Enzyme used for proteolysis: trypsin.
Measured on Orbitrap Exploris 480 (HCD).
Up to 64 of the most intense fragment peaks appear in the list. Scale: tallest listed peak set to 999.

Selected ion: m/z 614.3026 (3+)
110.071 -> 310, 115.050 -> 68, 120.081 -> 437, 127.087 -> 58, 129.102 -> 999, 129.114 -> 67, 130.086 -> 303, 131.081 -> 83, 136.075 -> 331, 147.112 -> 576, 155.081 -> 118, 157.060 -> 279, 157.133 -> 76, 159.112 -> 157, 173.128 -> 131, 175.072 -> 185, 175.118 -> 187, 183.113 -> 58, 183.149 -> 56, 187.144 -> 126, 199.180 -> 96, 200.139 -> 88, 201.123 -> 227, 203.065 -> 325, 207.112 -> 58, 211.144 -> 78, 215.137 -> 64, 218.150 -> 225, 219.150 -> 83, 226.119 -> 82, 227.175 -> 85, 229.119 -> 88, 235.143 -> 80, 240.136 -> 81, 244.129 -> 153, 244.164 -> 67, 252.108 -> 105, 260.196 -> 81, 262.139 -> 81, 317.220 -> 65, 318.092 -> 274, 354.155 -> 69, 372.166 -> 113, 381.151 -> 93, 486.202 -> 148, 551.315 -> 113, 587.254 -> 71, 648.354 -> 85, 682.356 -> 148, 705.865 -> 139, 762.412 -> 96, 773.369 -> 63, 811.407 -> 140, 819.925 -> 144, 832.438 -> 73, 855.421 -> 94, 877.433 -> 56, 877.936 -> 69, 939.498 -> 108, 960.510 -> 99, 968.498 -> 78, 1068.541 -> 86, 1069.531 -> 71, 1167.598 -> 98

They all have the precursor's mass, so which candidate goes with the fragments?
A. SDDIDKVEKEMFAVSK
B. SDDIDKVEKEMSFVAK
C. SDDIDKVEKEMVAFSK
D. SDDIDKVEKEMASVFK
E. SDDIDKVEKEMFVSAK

B, that is, SDDIDKVEKEMSFVAK. How many b and y ions match? 15 for A, 18 for B, 15 for C, 15 for D and 16 for E.

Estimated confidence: confident
Fragment assignments:
| m/z | ion |
|---|---|
| 120.081 | imm(F) |
| 129.102 | y1-18 |
| 130.086 | y1-17 |
| 147.112 | y1 |
| 159.112 | y3(2+) |
| 175.072 | a2 |
| 200.139 | y2-18 |
| 201.123 | y2-17 |
| 203.065 | b2 |
| 218.150 | y2 |
| 229.119 | internal-DI |
| 244.129 | internal-DK |
| 317.220 | y3 |
| 318.092 | b3 |
| 551.315 | y5 |
| 648.354 | y11(2+) |
| 682.356 | y6 |
| 705.865 | y12(2+) |
| 762.412 | y13(2+) |
| 773.369 | b7 |
| 811.407 | y7 |
| 819.925 | y14(2+) |
| 877.433 | y15(2+) |
| 877.936 | y15(2+)+i |
| 939.498 | y8 |
| 1068.541 | y9 |
| 1167.598 | y10 |